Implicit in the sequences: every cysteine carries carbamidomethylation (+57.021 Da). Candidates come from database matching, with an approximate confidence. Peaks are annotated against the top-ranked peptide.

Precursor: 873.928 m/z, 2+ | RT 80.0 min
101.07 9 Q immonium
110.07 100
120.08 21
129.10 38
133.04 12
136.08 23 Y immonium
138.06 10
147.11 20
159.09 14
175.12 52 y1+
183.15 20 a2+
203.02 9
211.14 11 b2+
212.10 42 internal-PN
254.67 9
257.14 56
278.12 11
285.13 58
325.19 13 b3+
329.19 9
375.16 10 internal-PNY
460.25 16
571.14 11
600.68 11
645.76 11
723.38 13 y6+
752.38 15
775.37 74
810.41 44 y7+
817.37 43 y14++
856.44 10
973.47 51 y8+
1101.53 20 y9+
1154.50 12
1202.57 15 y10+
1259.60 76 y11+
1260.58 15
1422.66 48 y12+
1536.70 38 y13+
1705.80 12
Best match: LPNYGTQYSSYNLAR
How sure: 0.99
Modified residues: none
Calculated mass: 1745.8373 Da
Intensity explained: 49%
Cleavages seen: 10 of 14
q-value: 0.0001
Source protein: Hemicentin-1 (HMCN1, Q96RW7)
Residues: 5360-5374
Species: Homo sapiens
Order taken from the database: S10-A14

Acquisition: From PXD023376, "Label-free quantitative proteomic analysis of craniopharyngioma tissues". Sample origin: Homo sapiens. Label-free proteomic comparison of the two craniopharyngioma subtypes, adamantinomatous (ACP) and papillary (PCP), using frozen tumor tissue. Six ACP and six PCP tumors were each analysed by single-run LC-MS/MS to find subtype-associated protein changes. Conditions of this sample: material: tumor tissue; clinical group: adamantinomatous craniopharyngioma. The peptides result from digestion with trypsin. The peptide ions were fragmented by HCD; the mass spectrometer was Q Exactive Plus.